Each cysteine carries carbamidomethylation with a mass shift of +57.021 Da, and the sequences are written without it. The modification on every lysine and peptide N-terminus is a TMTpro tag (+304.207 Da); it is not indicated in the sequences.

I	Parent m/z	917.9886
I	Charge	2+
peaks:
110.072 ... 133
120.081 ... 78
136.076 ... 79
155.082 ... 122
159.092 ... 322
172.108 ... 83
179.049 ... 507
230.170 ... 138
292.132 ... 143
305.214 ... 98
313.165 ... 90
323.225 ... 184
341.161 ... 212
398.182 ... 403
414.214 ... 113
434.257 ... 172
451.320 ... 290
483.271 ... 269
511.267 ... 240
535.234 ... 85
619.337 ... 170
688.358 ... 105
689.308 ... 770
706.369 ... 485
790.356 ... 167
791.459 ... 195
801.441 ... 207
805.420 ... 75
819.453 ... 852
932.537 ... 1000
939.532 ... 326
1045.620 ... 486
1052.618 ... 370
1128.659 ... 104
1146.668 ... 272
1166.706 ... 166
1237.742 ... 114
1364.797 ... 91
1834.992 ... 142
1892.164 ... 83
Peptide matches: {"EANSIIITPGWGLC": "99%"}
Modifications: only the fixed ones | Molecular formula: C76[13C]7H132N18[15N]2O24S | Calculated mass: 1833.9620 Da | Error: +0.4 ppm | Explained intensity: 73% | Bond coverage: 10 of 13 | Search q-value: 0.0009 | Protein: NAD(P) transhydrogenase, mitochondrial (LOC103052898, A0A9F2NHG5) | Residues: 919-932 | Organism: Python bivittatus | Peptide ends: one end was not made by the enzyme
Peak identities:
| m/z | ion |
|---|---|
| 155.082 | internal PG |
| 159.092 | imm. W |
| 179.049 | y1+ |
| 292.132 | y2+ |
| 305.214 | whole tag |
| 341.161 | internal PGW |
| 398.182 | internal PGWG |
| 414.214 | internal GWGL |
| 434.257 | b1+ |
| 511.267 | internal PGWGL |
| 535.234 | y4+ |
| 619.337 | b3+ |
| 688.358 | b4-H2O+ |
| 689.308 | y6+ |
| 706.369 | b4+ |
| 790.356 | y7+ |
| 791.459 | a5+ |
| 801.441 | b5-H2O+ |
| 819.453 | b5+ |
| 932.537 | b6+ |
| 1045.620 | b7+ |
| 1128.659 | b8-H2O+ |
| 1146.668 | b8+ |

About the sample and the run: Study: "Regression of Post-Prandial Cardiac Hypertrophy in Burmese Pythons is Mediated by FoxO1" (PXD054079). Derived from Python bivittatus. Recorded for this sample: material: heart ventricle tissue; mixed: pooled feeding timepoints (TMT multiplex). Proteolysis was carried out with trypsin. Instrument | Q Exactive HF-X. The peak lists were processed by MaxQuant, which moves fragments of known charge to their 1+ m/z.